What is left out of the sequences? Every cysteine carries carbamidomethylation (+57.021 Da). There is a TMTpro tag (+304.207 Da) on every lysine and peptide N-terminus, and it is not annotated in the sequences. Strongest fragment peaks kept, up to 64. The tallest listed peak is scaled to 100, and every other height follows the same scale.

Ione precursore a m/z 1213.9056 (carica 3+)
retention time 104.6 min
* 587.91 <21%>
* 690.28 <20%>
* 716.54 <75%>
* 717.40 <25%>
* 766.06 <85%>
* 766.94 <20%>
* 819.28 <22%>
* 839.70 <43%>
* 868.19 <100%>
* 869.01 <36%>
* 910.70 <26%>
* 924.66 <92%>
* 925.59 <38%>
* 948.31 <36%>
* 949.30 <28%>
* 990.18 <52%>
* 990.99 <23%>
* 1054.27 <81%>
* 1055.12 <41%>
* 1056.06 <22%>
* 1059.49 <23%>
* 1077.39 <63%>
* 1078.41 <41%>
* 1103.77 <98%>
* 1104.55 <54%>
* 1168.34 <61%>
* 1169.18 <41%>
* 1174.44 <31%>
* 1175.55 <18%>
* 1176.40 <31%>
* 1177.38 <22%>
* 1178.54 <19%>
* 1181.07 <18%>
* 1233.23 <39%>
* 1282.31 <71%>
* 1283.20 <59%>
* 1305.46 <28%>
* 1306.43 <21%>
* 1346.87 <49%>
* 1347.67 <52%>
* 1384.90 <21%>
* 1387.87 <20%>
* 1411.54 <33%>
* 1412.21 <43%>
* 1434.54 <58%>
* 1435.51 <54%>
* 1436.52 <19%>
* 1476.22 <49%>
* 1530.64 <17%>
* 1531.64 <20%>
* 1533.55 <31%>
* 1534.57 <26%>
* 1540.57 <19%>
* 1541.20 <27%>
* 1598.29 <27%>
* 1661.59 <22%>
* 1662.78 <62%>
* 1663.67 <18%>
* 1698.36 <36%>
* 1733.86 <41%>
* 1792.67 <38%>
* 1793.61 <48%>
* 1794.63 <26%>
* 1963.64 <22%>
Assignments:
y6 690.28
y7 +E 819.28
y8 +E 948.31
y9 +E 1077.39
y10 +V 1176.40
y11 +E 1305.46
y12 +E 1434.54
y13 +V 1533.55
y14 +Q 1661.59
y15 +M 1792.67
b6 1059.49
b7 +D 1174.44
b7^2 587.91
b10^2 +AGE 716.54
b11 +V 1530.64
b11^2 766.06
b12^2 +F 839.70
b13^2 +G 868.19
b14^2 +I 924.66
b15^2 +M 990.18
b16^2 +Q 1054.27
b17^2 +V 1103.77
b18^2 +E 1168.34
b20^2 +EV 1282.31
b21^2 +E 1346.87
b22^2 +E 1411.54
b24^2 +EE 1540.57
b24-H2O^2 or b24-NH3^2 1531.64
y9 isotope 1078.41
b7 isotope 1175.55
y10 isotope 1177.38
y11 isotope 1306.43
y12 isotope 1435.51
y13 isotope 1534.57
y15 isotope 1793.61
First choice: LEHEVFDAGEVFGIMQVEEVEEEEDEAAR [0.99]
Modifications: only the fixed ones; Molecular formula: C151[13C]7H240N36[15N]2O58S; Monoisotopic mass: 3638.6895 Da; Matched intensity: 62%; Backbone bonds with an ion: 17 of 28; Protein: Tubulin--tyrosine ligase-like protein 12 (TTLL12, Q14166); Neutral mass: 3638.695 Da; Residues whose order the peaks leave open: L1-F6, A8-E10, D25-R29

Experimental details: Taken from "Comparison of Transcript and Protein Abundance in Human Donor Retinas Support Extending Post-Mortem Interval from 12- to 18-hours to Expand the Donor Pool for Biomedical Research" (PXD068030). The biological source of the sample is Homo sapiens. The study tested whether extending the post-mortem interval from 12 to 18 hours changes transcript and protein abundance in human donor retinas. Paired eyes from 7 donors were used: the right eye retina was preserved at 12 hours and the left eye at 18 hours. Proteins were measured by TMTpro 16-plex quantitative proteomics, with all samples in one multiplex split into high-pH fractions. Experimental condition: material: retina (macular punch inferior to fovea); mixed in multiplex: post-mortem interval 12 h and 18 h, 7 donors; fraction: high pH fraction 21% acetonitrile. enzyme=trypsin. Acquisition details: instrument Orbitrap Eclipse, fragmentation CID. Fragment tolerance: 0.5 m/z.